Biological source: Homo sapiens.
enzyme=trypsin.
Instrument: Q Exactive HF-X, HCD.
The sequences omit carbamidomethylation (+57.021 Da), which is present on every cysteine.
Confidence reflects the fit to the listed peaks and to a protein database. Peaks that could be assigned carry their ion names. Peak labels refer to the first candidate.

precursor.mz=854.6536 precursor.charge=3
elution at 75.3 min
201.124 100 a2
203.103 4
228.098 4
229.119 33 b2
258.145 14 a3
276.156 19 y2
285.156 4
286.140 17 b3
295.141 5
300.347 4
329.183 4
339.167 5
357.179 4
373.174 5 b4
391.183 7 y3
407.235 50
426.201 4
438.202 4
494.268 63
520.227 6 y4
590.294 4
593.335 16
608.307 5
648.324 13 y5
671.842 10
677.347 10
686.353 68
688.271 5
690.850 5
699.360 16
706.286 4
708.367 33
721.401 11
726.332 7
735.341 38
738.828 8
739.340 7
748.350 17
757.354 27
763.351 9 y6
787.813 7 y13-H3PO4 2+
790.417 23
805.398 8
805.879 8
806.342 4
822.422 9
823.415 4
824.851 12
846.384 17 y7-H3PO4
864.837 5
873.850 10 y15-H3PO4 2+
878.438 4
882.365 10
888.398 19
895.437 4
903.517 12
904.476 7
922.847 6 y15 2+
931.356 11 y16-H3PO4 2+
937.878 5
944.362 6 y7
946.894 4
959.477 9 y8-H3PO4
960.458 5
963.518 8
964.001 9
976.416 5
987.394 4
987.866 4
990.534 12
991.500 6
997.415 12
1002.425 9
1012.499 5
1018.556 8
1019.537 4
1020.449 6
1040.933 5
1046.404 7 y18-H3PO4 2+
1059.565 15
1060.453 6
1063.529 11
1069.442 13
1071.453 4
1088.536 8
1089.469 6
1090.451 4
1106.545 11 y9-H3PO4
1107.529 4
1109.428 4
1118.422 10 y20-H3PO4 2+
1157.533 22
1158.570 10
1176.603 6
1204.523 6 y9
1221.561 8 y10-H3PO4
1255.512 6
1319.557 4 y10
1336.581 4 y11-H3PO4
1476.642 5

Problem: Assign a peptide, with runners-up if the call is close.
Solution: DLGSTEDGDGT(ph)DDFLT(ph)DKEDEK
Est. probability: 0.99

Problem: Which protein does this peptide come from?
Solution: Surfeit locus protein 2 (SURF2, Q15527), residues 180 to 201.

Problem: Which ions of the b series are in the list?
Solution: b2, b3 and b4.

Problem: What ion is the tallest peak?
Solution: Identity of m/z 201.124: a2 - the first 2 residues (DL), charge 1+, minus CO.

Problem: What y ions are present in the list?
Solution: y2, y3, y4, y5, y6, y7, y9, y10 and y15.